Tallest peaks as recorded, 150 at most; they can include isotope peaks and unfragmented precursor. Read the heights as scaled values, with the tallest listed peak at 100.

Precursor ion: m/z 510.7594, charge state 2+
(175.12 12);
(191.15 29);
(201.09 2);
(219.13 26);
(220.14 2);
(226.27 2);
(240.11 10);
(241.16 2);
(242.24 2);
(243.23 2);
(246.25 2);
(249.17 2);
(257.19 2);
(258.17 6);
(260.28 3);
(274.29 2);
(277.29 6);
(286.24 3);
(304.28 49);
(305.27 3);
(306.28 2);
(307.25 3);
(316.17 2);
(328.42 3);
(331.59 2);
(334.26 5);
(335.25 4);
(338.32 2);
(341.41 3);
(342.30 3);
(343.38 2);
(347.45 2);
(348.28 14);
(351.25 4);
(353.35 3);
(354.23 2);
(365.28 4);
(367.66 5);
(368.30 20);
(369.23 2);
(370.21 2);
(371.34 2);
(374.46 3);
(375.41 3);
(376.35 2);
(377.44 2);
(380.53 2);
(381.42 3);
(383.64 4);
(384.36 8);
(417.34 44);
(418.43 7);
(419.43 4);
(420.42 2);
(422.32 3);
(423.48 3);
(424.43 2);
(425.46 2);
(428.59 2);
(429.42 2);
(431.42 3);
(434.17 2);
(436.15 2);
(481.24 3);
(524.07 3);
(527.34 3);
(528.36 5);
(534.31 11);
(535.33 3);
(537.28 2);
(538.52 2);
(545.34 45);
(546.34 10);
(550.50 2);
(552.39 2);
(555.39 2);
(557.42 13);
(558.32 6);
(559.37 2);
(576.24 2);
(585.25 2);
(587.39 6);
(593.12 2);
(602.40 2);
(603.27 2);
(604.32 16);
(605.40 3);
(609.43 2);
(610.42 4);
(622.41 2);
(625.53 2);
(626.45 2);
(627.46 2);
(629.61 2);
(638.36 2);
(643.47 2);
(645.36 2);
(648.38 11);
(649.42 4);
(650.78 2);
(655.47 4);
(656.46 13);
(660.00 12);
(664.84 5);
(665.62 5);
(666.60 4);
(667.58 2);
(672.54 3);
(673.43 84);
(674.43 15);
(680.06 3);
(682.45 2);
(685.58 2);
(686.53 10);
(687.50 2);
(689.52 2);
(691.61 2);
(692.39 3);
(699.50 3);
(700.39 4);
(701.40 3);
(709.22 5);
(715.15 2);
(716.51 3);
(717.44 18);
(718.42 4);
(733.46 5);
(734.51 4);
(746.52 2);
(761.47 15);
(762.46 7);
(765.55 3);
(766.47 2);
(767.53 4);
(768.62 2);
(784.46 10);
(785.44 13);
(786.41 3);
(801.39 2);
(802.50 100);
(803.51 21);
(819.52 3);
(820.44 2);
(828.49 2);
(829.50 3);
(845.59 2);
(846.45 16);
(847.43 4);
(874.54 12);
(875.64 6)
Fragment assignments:
175.12	y1+ +R
304.28	y2+ +E
417.34	y3+ +L
545.34	y4+ +Q
673.43	y5+ +Q
802.50	y6+ +E
219.13	b2+ +AF
348.28	b3+ +E
604.32	b5+ +QQ
717.44	b6+ +L
846.45	b7+ +E
286.24	y2-H2O+
527.34	y4-H2O+
528.36	y4-NH3+
656.46	y5-NH3+
784.46	y6-H2O+
785.44	y6-NH3+
700.39	b6-NH3+
191.15	a2+
418.43	y3+ M+1
546.34	y4+ M+1
605.40	b5+ M+1
674.43	y5+ M+1
701.40	b6-NH3+ M+1
718.42	b6+ M+1
786.41	y6-NH3+ M+1
803.51	y6+ M+1
847.43	b7+ M+1
Ranking:
1. AFEQQLER (99%)
Modified residues: none
Chemical formula: C44H69N13O15
Mass error: +0.6 ppm
Share of listed intensity explained: 57%
From protein: Poly A polymerase (B9G79_09945, A0A1Z3NDD0)
Protein positions: 372-379
Organism: Bdellovibrio bacteriovorus
Observed mass: 1019.504 Da
Residues the ladder does not order: A1-F2

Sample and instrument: Recorded for this sample: organism: Bdellovibrio bacteriovorus; material: cells; extract: sucrose gradient top fraction (soluble cytosolic proteins); method: LTQ Orbitrap Velos, CID, 120 min stepped gradient. Cleaved with trypsin. Fragmented by CID. Fragment m/z values are accurate only to about 0.5.